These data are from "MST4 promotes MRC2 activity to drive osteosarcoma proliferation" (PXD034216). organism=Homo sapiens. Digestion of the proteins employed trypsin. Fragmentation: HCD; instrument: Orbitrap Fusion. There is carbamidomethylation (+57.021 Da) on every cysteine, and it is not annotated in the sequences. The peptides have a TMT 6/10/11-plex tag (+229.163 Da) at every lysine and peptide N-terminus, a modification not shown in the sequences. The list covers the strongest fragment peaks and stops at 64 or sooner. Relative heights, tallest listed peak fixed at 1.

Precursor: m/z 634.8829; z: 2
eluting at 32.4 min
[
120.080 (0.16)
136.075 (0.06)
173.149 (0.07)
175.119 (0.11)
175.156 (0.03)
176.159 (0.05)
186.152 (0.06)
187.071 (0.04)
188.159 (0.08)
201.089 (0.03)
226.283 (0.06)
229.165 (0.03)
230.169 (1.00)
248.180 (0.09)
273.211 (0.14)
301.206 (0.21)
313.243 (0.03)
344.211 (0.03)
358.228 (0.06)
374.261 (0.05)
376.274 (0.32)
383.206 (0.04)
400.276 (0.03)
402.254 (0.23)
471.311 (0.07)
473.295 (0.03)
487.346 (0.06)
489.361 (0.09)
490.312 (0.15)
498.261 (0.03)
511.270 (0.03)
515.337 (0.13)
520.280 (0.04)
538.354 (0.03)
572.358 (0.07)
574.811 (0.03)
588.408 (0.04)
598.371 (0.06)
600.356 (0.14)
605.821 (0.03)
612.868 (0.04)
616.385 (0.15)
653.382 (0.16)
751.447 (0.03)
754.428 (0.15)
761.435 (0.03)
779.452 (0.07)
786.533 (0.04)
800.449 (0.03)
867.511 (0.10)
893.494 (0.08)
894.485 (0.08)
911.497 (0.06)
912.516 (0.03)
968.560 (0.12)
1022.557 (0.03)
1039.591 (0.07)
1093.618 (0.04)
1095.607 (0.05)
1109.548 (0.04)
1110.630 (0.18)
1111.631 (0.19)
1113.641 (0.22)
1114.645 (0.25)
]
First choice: ATLTYNK
Confidence: firm, 99%
PTMs: only the fixed ones
Calculated monoisotopic mass: 1267.7542 Da
Cleavages seen: 6 of 6
Order not shown by the fragments: none
Identified fragments:
[
120.080 (0.16) unknown
136.075 (0.06) imm Y
173.149 (0.07) unknown
175.119 (0.11) unknown
175.156 (0.03) unknown
176.159 (0.05) unknown
186.152 (0.06) unknown
187.071 (0.04) unknown
188.159 (0.08) unknown
201.089 (0.03) unknown
226.283 (0.06) unknown
229.165 (0.03) unknown
230.169 (1.00) whole tag
248.180 (0.09) unknown
273.211 (0.14) a1
301.206 (0.21) b1
313.243 (0.03) unknown
344.211 (0.03) unknown
358.228 (0.06) unknown
374.261 (0.05) a2
376.274 (0.32) y1
383.206 (0.04) unknown
400.276 (0.03) unknown
402.254 (0.23) b2
471.311 (0.07) unknown
473.295 (0.03) y2-NH3
487.346 (0.06) a3
489.361 (0.09) unknown
490.312 (0.15) unknown
498.261 (0.03) unknown
511.270 (0.03) unknown
515.337 (0.13) b3
520.280 (0.04) unknown
538.354 (0.03) unknown
572.358 (0.07) unknown
574.811 (0.03) unknown
588.408 (0.04) unknown
598.371 (0.06) b4-H2O
600.356 (0.14) unknown
605.821 (0.03) unknown
612.868 (0.04) unknown
616.385 (0.15) b4
653.382 (0.16) y3
751.447 (0.03) unknown
754.428 (0.15) y4
761.435 (0.03) b5-H2O
779.452 (0.07) b5
786.533 (0.04) unknown
800.449 (0.03) unknown
867.511 (0.10) y5
893.494 (0.08) b6
894.485 (0.08) unknown
911.497 (0.06) unknown
912.516 (0.03) unknown
968.560 (0.12) y6
1022.557 (0.03) unknown
1039.591 (0.07) unknown
1093.618 (0.04) unknown
1095.607 (0.05) unknown
1109.548 (0.04) unknown
1110.630 (0.18) unknown
1111.631 (0.19) unknown
1113.641 (0.22) unknown
1114.645 (0.25) unknown
]